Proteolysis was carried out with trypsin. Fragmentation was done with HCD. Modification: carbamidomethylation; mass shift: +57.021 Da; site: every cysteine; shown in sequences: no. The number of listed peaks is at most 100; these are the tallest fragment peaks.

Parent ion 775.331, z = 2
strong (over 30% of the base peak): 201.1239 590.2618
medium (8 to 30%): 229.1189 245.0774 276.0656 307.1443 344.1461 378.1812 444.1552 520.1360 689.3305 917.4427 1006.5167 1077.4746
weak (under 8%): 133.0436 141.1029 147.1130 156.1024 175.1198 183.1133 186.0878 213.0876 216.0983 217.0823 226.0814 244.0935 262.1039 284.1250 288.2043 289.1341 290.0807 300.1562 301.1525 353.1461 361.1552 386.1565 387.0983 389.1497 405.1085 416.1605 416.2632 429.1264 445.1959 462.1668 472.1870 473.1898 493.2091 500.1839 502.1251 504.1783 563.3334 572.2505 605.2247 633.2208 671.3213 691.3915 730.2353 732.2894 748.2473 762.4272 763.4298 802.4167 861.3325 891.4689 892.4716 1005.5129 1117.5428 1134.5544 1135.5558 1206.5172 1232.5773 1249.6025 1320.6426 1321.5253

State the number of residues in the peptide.
13 residues long.

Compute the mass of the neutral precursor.
1548.647 Da = 2 × (m/z − 1.00728).

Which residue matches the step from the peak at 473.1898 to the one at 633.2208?
The step is 160.0310; cysteine (C) with carbamidomethylation has residue mass 160.0306 and matches it.

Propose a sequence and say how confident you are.
DIDECDIVPDACK (99%)

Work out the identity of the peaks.
Imm-C(cam) = 133.04, y1+ = 147.11, a2+ = 201.12, PD internal = 213.09, DE-CO internal = 217.08, b2+ = 229.12, DE internal = 245.08, CD internal = 276.07, PDA internal = 284.13, y2-H2O+ = 289.13, EC internal = 290.08, y2+ = 307.14, b3+ = 344.15, y3-NH3+ = 361.16, y3+ = 378.18, DEC-H2O internal = 387.10, CDI internal = 389.15, DEC internal = 405.11, PDAC internal = 444.16, a4+ = 445.20, b4+ = 473.19, y4+ = 493.21, DECD internal = 520.14, y5-H2O+ = 572.25, y5+ = 590.26, a5+ = 605.22, b5+ = 633.22, y6-H2O+ = 671.32, y6+ = 689.33, b6-H2O+ = 730.24, b6+ = 748.25, y7+ = 802.42, b7+ = 861.33, y8+ = 917.44, y9+ = 1077.47, y10+ = 1206.52